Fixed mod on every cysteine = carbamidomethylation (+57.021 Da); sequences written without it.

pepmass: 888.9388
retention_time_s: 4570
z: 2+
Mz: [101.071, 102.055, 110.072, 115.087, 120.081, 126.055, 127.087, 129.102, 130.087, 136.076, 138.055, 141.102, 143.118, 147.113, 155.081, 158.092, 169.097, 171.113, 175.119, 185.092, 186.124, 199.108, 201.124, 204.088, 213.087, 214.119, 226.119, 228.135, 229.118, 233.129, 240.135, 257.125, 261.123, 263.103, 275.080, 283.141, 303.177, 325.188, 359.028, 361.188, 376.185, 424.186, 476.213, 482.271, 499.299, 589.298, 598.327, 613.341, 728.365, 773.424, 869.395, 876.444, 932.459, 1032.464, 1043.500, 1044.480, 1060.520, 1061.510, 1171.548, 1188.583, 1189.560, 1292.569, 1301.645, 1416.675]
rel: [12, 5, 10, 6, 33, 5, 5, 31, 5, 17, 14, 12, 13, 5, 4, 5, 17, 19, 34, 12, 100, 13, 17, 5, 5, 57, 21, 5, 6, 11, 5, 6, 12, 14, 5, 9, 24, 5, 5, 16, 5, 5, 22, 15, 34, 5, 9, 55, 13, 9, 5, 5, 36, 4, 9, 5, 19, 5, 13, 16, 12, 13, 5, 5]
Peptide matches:
1. NVFDIQQGFDNPQVR [99%]
Mods: none | Molecular formula: C78H117N23O25 | Calculated mass: 1775.8591 Da | Share of listed intensity explained: 62% | Cleavages seen: 10 of 14 | Protein match: Sterol-4-alpha-carboxylate 3-dehydrogenase, decarboxylating (NSDHL, Q15738) | Taxon: Homo sapiens | Observed mass: 1775.863 Da | Stretches of unproven order: N1-V2, G8-F9, P12-V14
Ion assignments:
186.124 a2
214.119 b2
613.341 y5
932.459 y8
175.119 y1
499.299 y4
120.081 Imm-F
476.213 b4
226.119 int. PQ
1060.520 y9
201.124 int. DI-CO
1188.583 y10
361.188 b3
482.271 y4-NH3
263.103 int. FD
1171.548 y10-NH3
728.365 y6
101.071 Imm-Q
1043.500 y9-NH3
229.118 int. DI
257.125 int. QQ
228.135 int. QV
1416.675 y12
589.298 b5
325.188 int. PQV
376.185 int. FDI
158.092 y1-NH3

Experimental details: The sample was obtained from Homo sapiens. HEPES/NP-40 lysis, reduction, alkylation, in-solution trypsin digestion, C18 desalting, SCX fractionation, Fe-IMAC phosphopeptide enrichment; EASY-nLC C18 nano-LC on a Q Exactive, positive-mode DDA top-10 HCD, 110 min gradient. Frag. method: HCD.